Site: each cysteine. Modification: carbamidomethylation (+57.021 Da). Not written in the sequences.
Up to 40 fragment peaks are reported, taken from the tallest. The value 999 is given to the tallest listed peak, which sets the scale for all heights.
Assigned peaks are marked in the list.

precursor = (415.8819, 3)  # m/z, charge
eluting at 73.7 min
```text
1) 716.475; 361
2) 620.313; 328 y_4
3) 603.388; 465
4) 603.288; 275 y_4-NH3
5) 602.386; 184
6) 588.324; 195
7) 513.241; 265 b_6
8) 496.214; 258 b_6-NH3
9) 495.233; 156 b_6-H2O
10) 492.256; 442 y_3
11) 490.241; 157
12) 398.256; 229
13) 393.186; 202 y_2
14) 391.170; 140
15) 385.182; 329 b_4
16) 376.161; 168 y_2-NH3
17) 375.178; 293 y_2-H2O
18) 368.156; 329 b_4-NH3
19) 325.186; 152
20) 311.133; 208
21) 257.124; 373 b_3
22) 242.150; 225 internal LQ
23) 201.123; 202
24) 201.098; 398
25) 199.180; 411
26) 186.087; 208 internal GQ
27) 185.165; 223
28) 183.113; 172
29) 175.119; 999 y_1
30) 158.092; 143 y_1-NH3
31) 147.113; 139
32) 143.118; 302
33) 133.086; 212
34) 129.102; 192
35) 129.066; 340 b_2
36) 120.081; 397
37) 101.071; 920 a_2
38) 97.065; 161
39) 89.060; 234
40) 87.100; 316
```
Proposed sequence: AGQQAGLQVW[+31.9898]R
Estimated confidence: probable
Monoisotopic mass: 1244.6262 Da
Error: -1.9 ppm
Intensity explained: 53%
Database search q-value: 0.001
From protein: Scinderin (Scin, Q60604)
Residues: 13-23
Protein's organism: Mus musculus
Neutral mass: 1244.624 Da

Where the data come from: This sample is of Mus musculus origin. For digestion, trypsin was used. Spectra were acquired on Q Exactive Plus.